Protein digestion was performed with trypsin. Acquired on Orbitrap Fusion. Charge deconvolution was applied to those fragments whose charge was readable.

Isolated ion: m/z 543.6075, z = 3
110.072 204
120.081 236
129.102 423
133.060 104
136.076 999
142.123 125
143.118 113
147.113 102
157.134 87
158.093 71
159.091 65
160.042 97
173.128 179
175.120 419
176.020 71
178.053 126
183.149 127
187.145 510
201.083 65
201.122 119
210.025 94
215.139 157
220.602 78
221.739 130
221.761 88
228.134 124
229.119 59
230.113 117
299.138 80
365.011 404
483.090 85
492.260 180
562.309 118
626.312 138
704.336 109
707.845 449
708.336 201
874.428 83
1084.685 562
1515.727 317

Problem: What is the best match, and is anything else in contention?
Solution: ITYYLDRPDVMSR - almost certain, 99%

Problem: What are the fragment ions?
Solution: 136.076 immonium Y; 187.145 a2; 707.845 y11++; 175.120 y1; 1515.727 y12; 492.260 y4; 215.139 b2; 626.312 y10++; 201.122 internal-LD-CO; 704.336 y6; 158.093 y1-NH3; 229.119 internal-LD